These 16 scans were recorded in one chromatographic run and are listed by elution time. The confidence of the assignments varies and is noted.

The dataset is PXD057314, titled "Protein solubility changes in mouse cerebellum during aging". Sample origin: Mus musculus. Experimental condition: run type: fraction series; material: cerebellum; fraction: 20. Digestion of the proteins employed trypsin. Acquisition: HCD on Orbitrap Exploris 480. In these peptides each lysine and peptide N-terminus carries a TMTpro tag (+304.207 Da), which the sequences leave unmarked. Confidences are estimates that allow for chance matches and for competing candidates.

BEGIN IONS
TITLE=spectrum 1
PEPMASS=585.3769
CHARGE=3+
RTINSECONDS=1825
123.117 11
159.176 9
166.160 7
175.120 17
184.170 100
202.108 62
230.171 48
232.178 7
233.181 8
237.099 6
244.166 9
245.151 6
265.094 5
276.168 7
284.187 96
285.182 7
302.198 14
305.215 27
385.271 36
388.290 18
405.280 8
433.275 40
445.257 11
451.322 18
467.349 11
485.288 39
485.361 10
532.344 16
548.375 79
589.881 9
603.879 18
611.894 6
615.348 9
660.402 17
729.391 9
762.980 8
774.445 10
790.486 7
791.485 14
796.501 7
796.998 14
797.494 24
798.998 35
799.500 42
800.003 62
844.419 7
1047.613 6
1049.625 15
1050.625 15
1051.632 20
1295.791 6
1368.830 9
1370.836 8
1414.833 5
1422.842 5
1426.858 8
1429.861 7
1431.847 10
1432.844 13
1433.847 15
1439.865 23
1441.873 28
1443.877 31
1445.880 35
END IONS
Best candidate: QVQNKPK
Confidence in the match: confident, 99%
Precursor error: +3.2 ppm | Order not shown by the fragments: none
Annotation: 305.215 [intact tag], 405.280 [a1], 433.275 [b1], 451.322 [y1], 532.344 [b2], 548.375 [y2], 603.879 [b5^2], 611.894 [y5^2], 660.402 [b3], 774.445 [b4]

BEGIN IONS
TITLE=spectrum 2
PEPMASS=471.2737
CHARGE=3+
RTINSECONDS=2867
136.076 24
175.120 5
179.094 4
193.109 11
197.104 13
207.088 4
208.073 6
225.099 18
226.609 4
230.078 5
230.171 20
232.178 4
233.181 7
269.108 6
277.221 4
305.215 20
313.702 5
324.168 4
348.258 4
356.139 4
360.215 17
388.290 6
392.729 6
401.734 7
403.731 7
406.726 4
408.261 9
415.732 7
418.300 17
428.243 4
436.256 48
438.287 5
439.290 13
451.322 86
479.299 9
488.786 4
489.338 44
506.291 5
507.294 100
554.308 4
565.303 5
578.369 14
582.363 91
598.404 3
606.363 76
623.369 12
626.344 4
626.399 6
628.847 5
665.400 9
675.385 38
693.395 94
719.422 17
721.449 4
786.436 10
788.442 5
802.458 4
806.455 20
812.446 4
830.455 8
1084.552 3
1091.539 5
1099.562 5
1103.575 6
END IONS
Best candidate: MAVSHMK
Confidence in the match: confident, 99%
Precursor error: +1.4 ppm | Order not shown by the fragments: none
Annotation: 197.104 [int. SH-CO], 207.088 [int. SH-H2O], 225.099 [int. SH], 269.108 [int. HM], 305.215 [intact tag], 324.168 [int. VSH], 356.139 [int. SHM], 360.215 [y3^2], 403.731 [y4^2], 406.726 [b5-H2O^2], 408.261 [a1], 415.732 [b5^2], 436.256 [b1], 451.322 [y1], 479.299 [a2], 488.786 [y6^2], 507.294 [b2], 578.369 [a3], 582.363 [y2], 606.363 [b3], 665.400 [a4], 675.385 [b4-H2O], 693.395 [b4], 719.422 [y3], 788.442 [y4-H2O], 802.458 [a5], 806.455 [y4], 812.446 [b5-H2O], 830.455 [b5]

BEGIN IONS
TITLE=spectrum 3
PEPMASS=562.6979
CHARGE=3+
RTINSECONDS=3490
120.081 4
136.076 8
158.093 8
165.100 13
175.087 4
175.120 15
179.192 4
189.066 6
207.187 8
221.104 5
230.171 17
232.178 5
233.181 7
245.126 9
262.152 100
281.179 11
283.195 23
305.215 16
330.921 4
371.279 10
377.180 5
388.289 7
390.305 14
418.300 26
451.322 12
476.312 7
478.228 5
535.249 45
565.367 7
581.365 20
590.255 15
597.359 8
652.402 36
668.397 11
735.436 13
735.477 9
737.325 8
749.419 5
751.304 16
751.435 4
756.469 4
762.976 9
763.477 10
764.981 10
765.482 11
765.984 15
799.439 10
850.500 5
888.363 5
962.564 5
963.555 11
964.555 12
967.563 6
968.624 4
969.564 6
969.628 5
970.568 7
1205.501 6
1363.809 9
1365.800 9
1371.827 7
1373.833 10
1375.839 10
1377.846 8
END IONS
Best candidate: KVDGLNK
Confidence in the match: likely, 80%
Annotation: 305.215 [intact tag], 451.322 [y1], 476.312 [b3^2], 565.367 [y2], 735.477 [y4], 850.500 [y5]

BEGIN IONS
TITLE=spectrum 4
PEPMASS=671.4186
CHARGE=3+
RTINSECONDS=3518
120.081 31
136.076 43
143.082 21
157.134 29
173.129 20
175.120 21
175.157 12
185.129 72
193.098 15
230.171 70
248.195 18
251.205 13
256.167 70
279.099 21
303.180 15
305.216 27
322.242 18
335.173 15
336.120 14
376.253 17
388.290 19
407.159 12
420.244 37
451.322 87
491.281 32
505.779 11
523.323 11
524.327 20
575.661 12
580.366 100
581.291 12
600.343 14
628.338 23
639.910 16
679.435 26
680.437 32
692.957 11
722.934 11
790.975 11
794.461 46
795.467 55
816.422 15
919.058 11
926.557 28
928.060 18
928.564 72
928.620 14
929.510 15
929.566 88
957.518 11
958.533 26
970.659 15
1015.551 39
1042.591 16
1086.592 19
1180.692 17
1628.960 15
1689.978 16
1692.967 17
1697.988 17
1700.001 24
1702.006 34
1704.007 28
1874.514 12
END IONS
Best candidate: DAHSTLLSKK
Confidence in the match: confident, 99%
Precursor error: +4.6 ppm | Order not shown by the fragments: S4-T5, S8-K9
Annotation: 305.216 [intact tag], 420.244 [b1], 451.322 [y1], 491.281 [b2], 600.343 [a3], 628.338 [b3], 692.957 [y7^2], 816.422 [b5], 929.510 [b6], 970.659 [y3], 1042.591 [b7]

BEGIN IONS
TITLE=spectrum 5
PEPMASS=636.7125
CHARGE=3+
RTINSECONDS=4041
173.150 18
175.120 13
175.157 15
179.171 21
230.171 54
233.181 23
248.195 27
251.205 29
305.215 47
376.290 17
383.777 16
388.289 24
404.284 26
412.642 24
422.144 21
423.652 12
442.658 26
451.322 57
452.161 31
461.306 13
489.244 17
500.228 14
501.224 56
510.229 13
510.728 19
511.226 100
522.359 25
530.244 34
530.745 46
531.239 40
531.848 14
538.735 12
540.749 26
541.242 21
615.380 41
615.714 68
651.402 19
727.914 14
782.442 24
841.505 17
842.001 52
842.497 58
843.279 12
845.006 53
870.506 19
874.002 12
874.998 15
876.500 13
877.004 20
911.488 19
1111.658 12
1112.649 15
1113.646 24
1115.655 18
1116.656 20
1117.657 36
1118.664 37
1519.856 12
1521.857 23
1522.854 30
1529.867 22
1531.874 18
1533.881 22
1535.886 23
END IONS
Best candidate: M(ox)KLEMEAK
Confidence in the match: probable, 90%
Precursor error: +6.0 ppm | Order not shown by the fragments: M1-L3
Annotation: 305.215 [intact tag], 451.322 [y1], 522.359 [y2], 615.380 [prec-CH4SO^3], 615.714 [prec-CH4SO^3 isotope], 651.402 [y3], 782.442 [y4], 911.488 [y5]

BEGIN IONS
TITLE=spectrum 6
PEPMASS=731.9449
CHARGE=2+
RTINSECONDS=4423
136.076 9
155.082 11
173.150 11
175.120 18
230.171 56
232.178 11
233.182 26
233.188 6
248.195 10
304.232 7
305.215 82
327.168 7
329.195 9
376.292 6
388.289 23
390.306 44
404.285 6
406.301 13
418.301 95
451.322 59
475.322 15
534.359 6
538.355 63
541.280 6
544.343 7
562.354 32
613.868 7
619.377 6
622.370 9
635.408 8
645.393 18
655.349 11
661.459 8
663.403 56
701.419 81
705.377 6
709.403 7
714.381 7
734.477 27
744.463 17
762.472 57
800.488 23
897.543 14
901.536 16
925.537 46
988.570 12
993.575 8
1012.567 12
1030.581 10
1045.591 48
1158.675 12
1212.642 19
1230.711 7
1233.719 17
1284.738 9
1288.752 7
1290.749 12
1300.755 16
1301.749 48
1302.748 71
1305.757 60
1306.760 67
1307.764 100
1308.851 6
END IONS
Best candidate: IGSTVYSK
Confidence in the match: confident, 99%
Precursor error: +4.4 ppm | Order not shown by the fragments: none
Annotation: 136.076 [Y immonium], 305.215 [intact tag], 390.306 [a1], 418.301 [b1], 451.322 [y1], 475.322 [b2], 534.359 [a3], 538.355 [y2], 544.343 [b3-H2O], 562.354 [b3], 635.408 [a4], 645.393 [b4-H2O], 663.403 [b4], 701.419 [y3], 734.477 [a5], 744.463 [b5-H2O], 762.472 [b5], 800.488 [y4], 897.543 [a6], 901.536 [y5], 925.537 [b6], 988.570 [y6], 1012.567 [b7], 1045.591 [y7]

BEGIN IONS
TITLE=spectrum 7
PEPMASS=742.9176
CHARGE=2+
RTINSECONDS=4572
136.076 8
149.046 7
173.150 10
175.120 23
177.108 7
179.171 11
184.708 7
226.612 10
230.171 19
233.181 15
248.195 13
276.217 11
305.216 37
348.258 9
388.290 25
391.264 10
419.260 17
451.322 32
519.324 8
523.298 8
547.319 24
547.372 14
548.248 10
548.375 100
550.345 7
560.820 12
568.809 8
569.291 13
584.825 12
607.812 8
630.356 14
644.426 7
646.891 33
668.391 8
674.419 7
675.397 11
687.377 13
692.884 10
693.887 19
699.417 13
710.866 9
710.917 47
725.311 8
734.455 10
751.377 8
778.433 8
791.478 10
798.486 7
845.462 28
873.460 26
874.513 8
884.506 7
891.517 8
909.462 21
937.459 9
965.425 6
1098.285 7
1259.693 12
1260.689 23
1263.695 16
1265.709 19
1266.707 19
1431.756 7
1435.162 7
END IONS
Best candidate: NQM(ox)GWPK
Confidence in the match: confident, 99%
Precursor error: +7.0 ppm | Order not shown by the fragments: none
Annotation: 305.216 [intact tag], 391.264 [a1], 419.260 [b1], 451.322 [y1], 519.324 [a2], 547.319 [b2], 548.375 [y2], 630.356 [b3-CH4SO], 687.377 [b4-CH4SO], 710.917 [prec-CH4SO^2], 734.455 [y3], 751.377 [b4], 791.478 [y4], 873.460 [b5-CH4SO], 874.513 [y5-CH4SO], 909.462 [a5], 937.459 [b5]

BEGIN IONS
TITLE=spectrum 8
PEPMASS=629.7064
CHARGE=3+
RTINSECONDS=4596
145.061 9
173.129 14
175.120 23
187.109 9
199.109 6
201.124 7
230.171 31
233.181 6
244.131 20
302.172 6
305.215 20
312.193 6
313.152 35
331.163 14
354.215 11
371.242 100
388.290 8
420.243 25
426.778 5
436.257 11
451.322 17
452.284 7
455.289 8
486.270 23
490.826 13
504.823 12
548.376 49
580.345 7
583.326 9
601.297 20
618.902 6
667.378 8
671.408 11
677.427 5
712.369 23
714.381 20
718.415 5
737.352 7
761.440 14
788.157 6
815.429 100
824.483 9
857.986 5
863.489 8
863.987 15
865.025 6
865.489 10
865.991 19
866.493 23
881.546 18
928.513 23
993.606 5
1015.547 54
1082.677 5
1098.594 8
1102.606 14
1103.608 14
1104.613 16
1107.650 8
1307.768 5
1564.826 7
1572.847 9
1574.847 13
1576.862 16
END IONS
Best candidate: FQSLNAEVSKR
Confidence in the match: probable, 90%
Precursor error: +5.4 ppm | Order not shown by the fragments: A6-K10
Annotation: 175.120 [y1], 305.215 [intact tag], 452.284 [b1], 580.345 [b2], 667.378 [b3], 677.427 [y3-NH3], 718.415 [y10^2], 993.606 [y6], 1107.650 [y7], 1307.768 [y9]

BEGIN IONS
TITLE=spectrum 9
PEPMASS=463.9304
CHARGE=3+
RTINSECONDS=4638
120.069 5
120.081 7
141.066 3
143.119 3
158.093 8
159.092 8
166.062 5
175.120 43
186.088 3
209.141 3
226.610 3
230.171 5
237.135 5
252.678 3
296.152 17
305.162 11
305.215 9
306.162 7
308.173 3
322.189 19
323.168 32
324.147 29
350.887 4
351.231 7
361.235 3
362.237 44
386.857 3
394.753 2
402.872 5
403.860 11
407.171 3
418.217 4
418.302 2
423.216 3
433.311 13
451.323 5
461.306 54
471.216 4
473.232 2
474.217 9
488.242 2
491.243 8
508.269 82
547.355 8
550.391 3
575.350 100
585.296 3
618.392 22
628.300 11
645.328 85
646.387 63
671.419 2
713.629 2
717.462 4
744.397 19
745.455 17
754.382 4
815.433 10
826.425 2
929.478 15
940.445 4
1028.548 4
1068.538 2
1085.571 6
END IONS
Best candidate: GVNAVHWFR
Confidence in the match: confident, 99%
Precursor error: +4.0 ppm | Order not shown by the fragments: none
Annotation: 120.081 [F immonium], 158.093 [y1-NH3], 159.092 [W immonium], 175.120 [y1], 186.088 [int. NA], 209.141 [int. VH-CO], 237.135 [int. VH], 296.152 [int. HW-CO], 305.162 [y2-NH3], 305.215 [intact tag], 308.173 [int. AVH], 322.189 [y2], 323.168 [y4^2], 324.147 [int. HW], 362.237 [b1], 423.216 [int. VHW], 433.311 [a2], 461.306 [b2], 471.216 [int. HWF], 491.243 [y3-NH3], 508.269 [y3], 547.355 [a3], 575.350 [b3], 618.392 [a4], 628.300 [y4-NH3], 645.328 [y4], 646.387 [b4], 717.462 [a5], 744.397 [y5], 745.455 [b5], 815.433 [y6], 929.478 [y7], 1028.548 [y8]

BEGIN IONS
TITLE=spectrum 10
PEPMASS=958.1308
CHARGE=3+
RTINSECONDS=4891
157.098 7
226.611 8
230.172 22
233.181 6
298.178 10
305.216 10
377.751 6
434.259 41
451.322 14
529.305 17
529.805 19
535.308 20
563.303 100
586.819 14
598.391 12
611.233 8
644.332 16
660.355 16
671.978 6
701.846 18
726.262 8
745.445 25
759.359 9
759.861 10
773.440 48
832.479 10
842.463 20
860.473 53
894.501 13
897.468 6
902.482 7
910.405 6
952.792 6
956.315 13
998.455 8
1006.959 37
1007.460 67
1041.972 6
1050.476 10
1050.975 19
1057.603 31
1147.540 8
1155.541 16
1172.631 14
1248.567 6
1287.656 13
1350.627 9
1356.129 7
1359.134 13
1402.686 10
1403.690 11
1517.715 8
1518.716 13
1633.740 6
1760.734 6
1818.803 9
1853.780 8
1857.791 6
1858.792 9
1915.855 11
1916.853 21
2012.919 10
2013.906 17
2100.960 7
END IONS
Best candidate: EEPISPPGEDDDDDSSERFK
Confidence in the match: confident, 99%
Precursor error: +5.6 ppm | Order not shown by the fragments: G8-D10, S15-E17
Annotation: 298.178 [int. PIS], 305.216 [intact tag], 377.751 [y3^2], 434.259 [b1], 451.322 [y1], 529.305 [y6^2], 529.805 [y6^2 isotope], 535.308 [a2], 563.303 [b2], 586.819 [y7^2], 598.391 [y2], 611.233 [int. PPGEDD], 644.332 [y8^2], 660.355 [b3], 701.846 [y9^2], 745.445 [a4], 759.359 [y10^2], 759.861 [y10^2 isotope], 773.440 [b4], 832.479 [a5], 842.463 [b5-H2O], 860.473 [b5], 998.455 [y15-NH3^2], 1006.959 [y15^2], 1007.460 [y15^2 isotope], 1041.972 [y16-NH3^2], 1050.476 [y16^2], 1050.975 [y16^2 isotope], 1057.603 [y6], 1155.541 [y18^2], 1172.631 [y7], 1287.656 [y8], 1402.686 [y9], 1403.690 [y9 isotope], 1517.715 [y10], 1518.716 [y10 isotope], 1818.803 [y13], 1915.855 [y14], 1916.853 [y14 isotope], 2012.919 [y15], 2013.906 [y15 isotope]

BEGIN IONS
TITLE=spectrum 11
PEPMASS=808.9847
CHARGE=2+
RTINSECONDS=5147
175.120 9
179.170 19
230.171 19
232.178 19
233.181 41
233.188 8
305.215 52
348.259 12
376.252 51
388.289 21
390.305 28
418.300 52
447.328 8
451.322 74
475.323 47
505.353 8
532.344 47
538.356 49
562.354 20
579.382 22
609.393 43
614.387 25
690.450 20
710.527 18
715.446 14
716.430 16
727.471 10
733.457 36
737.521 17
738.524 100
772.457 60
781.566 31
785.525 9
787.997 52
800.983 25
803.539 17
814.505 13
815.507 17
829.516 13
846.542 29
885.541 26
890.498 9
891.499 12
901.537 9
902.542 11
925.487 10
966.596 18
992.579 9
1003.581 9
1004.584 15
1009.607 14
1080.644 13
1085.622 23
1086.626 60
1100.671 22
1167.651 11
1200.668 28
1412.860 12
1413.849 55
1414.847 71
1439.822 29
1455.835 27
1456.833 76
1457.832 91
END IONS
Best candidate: INPSSSLYK
Confidence in the match: confident, 99%
Precursor error: +7.3 ppm | Order not shown by the fragments: P3-S4
Annotation: 305.215 [intact tag], 390.305 [a1], 418.300 [b1], 451.322 [y1], 532.344 [b2], 614.387 [y2], 716.430 [b4], 727.471 [y3], 814.505 [y4], 890.498 [b6], 901.537 [y5], 1003.581 [b7], 1085.622 [y7]

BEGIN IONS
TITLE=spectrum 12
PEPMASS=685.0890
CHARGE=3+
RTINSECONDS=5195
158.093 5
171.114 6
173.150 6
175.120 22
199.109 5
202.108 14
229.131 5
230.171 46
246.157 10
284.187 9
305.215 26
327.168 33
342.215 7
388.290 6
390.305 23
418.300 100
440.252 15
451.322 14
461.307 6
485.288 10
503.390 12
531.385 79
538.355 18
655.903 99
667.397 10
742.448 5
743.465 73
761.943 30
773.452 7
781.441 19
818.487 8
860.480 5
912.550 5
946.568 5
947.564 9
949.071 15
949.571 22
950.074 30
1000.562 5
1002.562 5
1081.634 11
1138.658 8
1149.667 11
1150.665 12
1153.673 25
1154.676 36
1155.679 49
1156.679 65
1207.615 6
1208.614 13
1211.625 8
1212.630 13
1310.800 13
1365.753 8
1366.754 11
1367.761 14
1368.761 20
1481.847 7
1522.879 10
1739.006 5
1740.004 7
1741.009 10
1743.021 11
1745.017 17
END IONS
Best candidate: LIPDPKNESK
Confidence in the match: confident, 99%
Precursor error: +2.5 ppm | Order not shown by the fragments: P3-D4, P5-K6
Annotation: 305.215 [intact tag], 390.305 [a1], 418.300 [b1], 451.322 [y1], 503.390 [a2], 531.385 [b2], 538.355 [y2], 655.903 [y6^2], 667.397 [y3], 742.448 [int. PDPK], 743.465 [b4], 761.943 [y8^2], 773.452 [int. PKNE], 781.441 [y4], 818.487 [y9^2], 860.480 [int. PKNES], 1310.800 [y6], 1522.879 [y8]

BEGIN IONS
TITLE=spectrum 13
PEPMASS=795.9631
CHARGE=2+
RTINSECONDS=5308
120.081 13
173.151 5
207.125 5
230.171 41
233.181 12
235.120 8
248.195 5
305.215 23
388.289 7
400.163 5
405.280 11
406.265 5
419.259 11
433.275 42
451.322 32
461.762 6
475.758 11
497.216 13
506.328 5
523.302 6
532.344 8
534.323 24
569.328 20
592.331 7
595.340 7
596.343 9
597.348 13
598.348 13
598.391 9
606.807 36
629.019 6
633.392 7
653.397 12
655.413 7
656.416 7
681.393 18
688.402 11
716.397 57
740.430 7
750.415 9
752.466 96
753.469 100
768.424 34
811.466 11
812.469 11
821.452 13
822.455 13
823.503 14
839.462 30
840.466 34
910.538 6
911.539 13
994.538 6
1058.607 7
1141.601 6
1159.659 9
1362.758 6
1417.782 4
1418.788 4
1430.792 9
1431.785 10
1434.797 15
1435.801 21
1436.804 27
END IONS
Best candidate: QTFSAPGFK
Confidence in the match: confident, 99%
Precursor error: +3.4 ppm | Order not shown by the fragments: none
Annotation: 120.081 [F immonium], 305.215 [intact tag], 405.280 [a1], 433.275 [b1], 451.322 [y1], 506.328 [a2], 534.323 [b2], 598.391 [y2], 653.397 [a3], 655.413 [y3], 681.393 [b3], 740.430 [a4], 750.415 [b4-H2O], 752.466 [y4], 768.424 [b4], 811.466 [a5], 812.469 [a5 isotope], 821.452 [b5-H2O], 822.455 [b5-H2O isotope], 823.503 [y5], 839.462 [b5], 910.538 [y6]

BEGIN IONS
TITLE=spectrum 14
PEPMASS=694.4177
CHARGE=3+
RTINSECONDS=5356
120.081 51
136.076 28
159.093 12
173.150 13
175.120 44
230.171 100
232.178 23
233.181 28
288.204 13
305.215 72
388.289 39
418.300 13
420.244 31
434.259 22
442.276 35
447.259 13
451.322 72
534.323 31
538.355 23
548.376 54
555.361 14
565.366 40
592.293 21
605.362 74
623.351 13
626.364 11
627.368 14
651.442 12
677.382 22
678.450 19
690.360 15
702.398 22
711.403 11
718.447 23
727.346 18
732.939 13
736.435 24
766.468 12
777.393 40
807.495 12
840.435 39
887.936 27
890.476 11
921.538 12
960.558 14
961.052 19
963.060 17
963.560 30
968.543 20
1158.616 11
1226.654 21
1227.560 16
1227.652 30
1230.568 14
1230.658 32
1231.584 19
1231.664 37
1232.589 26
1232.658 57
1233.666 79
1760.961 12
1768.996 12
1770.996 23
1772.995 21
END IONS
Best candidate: EKFFNEINK
Confidence in the match: probable, 90%
Precursor error: +8.4 ppm | Order not shown by the fragments: K2-F4
Annotation: 120.081 [F immonium], 305.215 [intact tag], 434.259 [b1], 451.322 [y1], 565.366 [y2], 678.450 [y3], 702.398 [b6^2], 807.495 [y4], 921.538 [y5]

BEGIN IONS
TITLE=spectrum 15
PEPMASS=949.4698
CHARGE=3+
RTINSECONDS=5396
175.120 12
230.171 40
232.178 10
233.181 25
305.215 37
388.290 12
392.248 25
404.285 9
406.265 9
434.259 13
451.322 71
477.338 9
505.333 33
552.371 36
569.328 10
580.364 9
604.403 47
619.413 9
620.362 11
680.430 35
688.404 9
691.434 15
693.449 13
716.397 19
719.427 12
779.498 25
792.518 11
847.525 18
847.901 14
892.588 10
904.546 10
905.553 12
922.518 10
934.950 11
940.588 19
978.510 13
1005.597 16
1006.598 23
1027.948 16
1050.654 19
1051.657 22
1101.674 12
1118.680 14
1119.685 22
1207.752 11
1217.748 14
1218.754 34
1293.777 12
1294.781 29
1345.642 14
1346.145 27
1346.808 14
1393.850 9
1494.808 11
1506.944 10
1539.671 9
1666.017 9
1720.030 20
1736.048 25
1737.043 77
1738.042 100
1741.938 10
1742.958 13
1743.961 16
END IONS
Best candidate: ESVVSGDDRAEEDMDDVLEK
Confidence in the match: probable, 90%
Precursor error: +3.2 ppm | Order not shown by the fragments: S2-V3, S5-D7, D8-D16
Annotation: 305.215 [intact tag], 406.265 [a1], 434.259 [b1], 451.322 [y1], 580.364 [y2], 620.362 [b3], 691.434 [a4], 693.449 [y3], 719.427 [b4], 792.518 [y4], 934.950 [y13^2], 978.510 [b7], 1027.948 [b16^2]

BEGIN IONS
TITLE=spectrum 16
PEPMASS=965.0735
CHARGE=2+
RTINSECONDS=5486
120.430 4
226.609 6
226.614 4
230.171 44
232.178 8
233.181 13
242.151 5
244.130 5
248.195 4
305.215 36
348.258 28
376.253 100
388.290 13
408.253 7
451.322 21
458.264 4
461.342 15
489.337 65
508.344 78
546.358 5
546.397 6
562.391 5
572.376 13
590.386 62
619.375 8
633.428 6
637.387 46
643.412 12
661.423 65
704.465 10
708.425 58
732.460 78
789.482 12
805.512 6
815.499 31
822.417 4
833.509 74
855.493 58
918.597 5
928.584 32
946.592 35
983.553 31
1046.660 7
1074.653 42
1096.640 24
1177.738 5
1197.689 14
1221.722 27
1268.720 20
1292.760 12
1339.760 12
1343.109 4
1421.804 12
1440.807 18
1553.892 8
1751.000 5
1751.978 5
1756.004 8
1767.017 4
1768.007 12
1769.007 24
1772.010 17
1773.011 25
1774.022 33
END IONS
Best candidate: AITAATLQFAEGK
Confidence in the match: confident, 99%
Precursor error: +5.0 ppm | Order not shown by the fragments: none
Annotation: 242.151 [int. LQ], 244.130 [int. TAA], 305.215 [intact tag], 348.258 [a1], 376.253 [b1], 451.322 [y1], 461.342 [a2], 489.337 [b2], 508.344 [y2], 562.391 [a3], 572.376 [b3-H2O], 590.386 [b3], 619.375 [y3-H2O], 633.428 [a4], 637.387 [y3], 643.412 [b4-H2O], 661.423 [b4], 704.465 [a5], 708.425 [y4], 732.460 [b5], 805.512 [a6], 815.499 [b6-H2O], 833.509 [b6], 855.493 [y5], 918.597 [a7], 928.584 [b7-H2O], 946.592 [b7], 983.553 [y6], 1046.660 [a8], 1074.653 [b8], 1096.640 [y7], 1197.689 [y8], 1221.722 [b9], 1268.720 [y9], 1292.760 [b10], 1339.760 [y10], 1421.804 [b11], 1440.807 [y11], 1553.892 [y12]